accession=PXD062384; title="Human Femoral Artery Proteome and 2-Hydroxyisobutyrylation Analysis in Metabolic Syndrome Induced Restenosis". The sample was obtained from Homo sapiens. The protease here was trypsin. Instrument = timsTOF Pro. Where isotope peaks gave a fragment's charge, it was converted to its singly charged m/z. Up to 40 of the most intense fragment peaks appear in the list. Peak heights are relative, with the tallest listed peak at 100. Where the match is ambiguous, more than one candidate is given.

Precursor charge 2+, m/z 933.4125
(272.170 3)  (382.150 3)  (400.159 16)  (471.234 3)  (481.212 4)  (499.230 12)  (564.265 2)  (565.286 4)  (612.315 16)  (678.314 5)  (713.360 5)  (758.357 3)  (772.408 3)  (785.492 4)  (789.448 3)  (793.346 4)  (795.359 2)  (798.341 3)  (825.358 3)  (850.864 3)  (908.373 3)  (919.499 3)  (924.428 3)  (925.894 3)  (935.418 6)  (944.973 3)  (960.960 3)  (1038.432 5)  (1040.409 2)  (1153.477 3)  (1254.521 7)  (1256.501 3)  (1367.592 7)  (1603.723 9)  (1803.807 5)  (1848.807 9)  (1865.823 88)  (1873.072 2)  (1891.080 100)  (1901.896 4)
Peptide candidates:
  FDHVITN(deam)MNN(deam)NYEPR - 0.60
  FDHVITNMN(deam)N(deam)NYEPR - 0.30
These differ only in where the modification sits.
Measured neutral mass: 1864.810 Da
Annotated peaks (best match):
mz,ion
1865.823,parent
400.159,b3
612.315,b5
499.230,b4
1603.723,y13
1254.521,y10
1367.592,y11
1038.432,y8
678.314,y5
713.360,b6
793.346,y6
481.212,b4-18
382.150,b3-18
272.170,y2
850.864,y14-18^2+
1153.477,y9
471.234,a4